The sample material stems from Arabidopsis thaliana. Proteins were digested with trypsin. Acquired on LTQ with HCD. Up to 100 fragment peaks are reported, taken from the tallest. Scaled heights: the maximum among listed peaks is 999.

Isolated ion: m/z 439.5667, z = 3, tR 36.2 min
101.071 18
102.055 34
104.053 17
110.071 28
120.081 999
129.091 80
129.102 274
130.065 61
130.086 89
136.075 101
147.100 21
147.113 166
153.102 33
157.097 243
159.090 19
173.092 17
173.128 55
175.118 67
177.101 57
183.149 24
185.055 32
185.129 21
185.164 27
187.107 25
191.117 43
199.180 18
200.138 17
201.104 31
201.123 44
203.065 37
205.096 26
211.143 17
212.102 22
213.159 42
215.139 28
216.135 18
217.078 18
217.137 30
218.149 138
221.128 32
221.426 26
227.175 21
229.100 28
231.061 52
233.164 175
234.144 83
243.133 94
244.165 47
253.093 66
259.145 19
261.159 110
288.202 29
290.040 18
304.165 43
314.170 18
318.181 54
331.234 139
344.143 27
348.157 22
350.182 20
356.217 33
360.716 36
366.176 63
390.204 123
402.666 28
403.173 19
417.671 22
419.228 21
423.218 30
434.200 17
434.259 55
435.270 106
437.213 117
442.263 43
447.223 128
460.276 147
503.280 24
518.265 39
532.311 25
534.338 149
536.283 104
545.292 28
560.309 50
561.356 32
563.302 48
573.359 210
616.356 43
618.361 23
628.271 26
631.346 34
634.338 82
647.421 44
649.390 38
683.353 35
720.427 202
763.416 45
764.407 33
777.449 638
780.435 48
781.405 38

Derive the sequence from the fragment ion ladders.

Since the precursor at m/z 439.5667 has charge 3+, its neutral mass is 1315.678 Da.

The y series is read from the C-terminus and starts from water plus a proton (19.018):
y1 147.113: +128.095 = K
y2 234.144: +87.031 = S
y4 434.259: +200.115 = a mass that would fit L/I + S, or T + V
y5 563.302: +129.043 = E
y6 634.338: +71.036 = A
y7 781.405: +147.067 = F
Between the last y ion and the whole peptide (MH+): 535.28 = a gap that this step does not resolve

b series, read from the N-terminus, beginning at a proton (1.007):
b2 253.093: +252.086 = a mass that would fit D + H
b3 366.176: +113.083 = L/I
b4 437.213: +71.037 = A
b5 536.283: +99.070 = V
b6 683.353: +147.070 = F

Together the steps give <252.086>LAVFAE<200.115>SK, with each open stretch written as its mass. L = Leu or Ile.

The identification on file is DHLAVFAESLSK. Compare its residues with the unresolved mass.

- DH: calculated 252.086, observed 252.086
- SL: calculated 200.116, observed 200.115
Total: 1315.677 Da calculated, 1315.678 Da from the precursor.

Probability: 99%
Marked peaks: immonium E = 102.055, immonium H = 110.071, immonium F = 120.081, y1-H2O = 129.102, y1-NH3 = 130.086, y1 = 147.113, y2-H2O = 216.135, y2 = 234.144, b2 = 253.093, AVF internal = 318.181, FAE internal = 348.157, b3 = 366.176, y4 = 434.259, b4 = 437.213, VFAE internal = 447.223, b5-H2O = 518.265, b5 = 536.283, y5-H2O = 545.292, y5 = 563.302, y6 = 634.338, b6 = 683.353, y7 = 781.405